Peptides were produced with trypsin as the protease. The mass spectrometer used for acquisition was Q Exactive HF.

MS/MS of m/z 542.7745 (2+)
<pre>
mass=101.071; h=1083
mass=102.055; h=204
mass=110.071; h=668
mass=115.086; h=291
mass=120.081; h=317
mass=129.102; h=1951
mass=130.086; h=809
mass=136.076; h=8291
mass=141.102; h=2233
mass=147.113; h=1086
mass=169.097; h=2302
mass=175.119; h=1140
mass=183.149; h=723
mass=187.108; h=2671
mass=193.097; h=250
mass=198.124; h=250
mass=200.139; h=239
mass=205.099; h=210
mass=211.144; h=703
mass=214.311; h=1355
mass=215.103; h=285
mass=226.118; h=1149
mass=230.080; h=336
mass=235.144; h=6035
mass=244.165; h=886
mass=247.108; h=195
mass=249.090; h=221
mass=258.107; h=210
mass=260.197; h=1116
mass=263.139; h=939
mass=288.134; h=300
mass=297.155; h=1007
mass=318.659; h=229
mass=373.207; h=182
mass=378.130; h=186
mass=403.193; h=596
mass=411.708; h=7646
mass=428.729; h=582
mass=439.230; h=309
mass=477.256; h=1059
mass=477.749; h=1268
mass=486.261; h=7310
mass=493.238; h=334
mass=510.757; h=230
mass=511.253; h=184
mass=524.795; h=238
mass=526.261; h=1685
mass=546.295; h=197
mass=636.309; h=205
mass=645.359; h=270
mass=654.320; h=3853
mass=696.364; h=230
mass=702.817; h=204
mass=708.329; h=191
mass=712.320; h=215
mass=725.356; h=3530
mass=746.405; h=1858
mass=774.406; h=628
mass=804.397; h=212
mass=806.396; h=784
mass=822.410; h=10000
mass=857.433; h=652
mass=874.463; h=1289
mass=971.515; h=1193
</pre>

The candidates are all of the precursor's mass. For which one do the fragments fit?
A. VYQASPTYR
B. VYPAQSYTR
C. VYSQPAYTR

B, namely VYPAQSYTR.

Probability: 0.99
Fragment matches: [(175.119, "y1"), (439.230, "y3"), (526.261, "y4"), (654.320, "y5"), (725.356, "y6"), (822.410, "y7"), (411.708, "y7²⁺"), (493.238, "y8²⁺"), (263.139, "b2"), (636.309, "y5-H2O"), (318.659, "y5-H2O²⁺"), (708.329, "y6-NH3"), (804.397, "y7-H2O"), (403.193, "y7-NH3²⁺"), (235.144, "a2"), (141.102, "int PA-CO"), (169.097, "int PA"), (297.155, "int PAQ"), (101.071, "Imm-Q"), (136.076, "Imm-Y")]
Probable co-eluting peptide: LPQTQQELK, charge 2, m/z 542.80; its peaks: y1 147.113, b2 211.144, y2 260.197, y5 645.359, b6 696.364, y6 746.405, y7 874.463, y8 971.515